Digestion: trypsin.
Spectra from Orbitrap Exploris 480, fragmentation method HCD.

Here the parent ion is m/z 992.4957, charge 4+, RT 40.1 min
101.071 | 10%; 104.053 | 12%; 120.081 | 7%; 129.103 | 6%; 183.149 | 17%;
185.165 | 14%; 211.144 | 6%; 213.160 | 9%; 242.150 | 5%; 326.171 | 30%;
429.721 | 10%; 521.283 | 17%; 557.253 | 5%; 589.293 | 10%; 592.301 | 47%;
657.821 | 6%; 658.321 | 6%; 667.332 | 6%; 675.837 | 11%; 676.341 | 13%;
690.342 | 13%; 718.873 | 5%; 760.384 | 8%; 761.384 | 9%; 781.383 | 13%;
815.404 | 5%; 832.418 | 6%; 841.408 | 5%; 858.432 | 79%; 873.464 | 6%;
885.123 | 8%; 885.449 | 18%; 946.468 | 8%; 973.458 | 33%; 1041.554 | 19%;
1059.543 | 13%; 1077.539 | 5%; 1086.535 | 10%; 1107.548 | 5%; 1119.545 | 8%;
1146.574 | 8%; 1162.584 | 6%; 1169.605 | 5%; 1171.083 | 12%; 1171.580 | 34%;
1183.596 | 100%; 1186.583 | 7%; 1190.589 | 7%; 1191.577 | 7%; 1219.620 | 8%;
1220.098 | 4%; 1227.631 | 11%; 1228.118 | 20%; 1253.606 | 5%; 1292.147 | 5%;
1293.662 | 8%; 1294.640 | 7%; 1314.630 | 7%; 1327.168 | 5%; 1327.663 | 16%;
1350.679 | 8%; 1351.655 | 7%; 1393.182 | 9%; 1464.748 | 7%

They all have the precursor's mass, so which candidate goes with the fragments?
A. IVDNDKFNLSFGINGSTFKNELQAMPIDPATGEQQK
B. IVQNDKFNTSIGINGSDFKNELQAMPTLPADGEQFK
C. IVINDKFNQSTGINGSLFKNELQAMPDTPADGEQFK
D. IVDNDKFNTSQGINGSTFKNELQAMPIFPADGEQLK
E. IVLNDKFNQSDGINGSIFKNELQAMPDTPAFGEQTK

A

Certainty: confident
What each peak is:
y11 1183.596
y8 858.432
y11²⁺ 592.301
y9 973.458
int PID 326.171
b9-H2O 1041.554
int PI-CO 183.149
a2 185.165
b12²⁺ 13C 676.341
b9 1059.543
y6 690.342
M immonium 104.053
b21²⁺ 1171.083
b22²⁺ 1227.631
b12²⁺ 675.837
y8²⁺ 429.721
Q immonium 101.071
y5 589.293
y10 1086.535
b2 213.160
y7 761.384
b24³⁺ 885.123
b10 1146.574
b11 1293.662
b12 1350.679
b8 946.468
y12 1314.630
y22-H2O²⁺ 1186.583
F immonium 120.081
y12²⁺ 13C 658.321
b6-H2O 667.332
int PI 211.144
y1-H2O 129.103
y12²⁺ 657.821
b7 832.418
b21-NH3²⁺ 1162.584
b5 557.253
int LQ 242.150
b24²⁺ 1327.168
y8-NH3 841.408
b7-NH3 815.404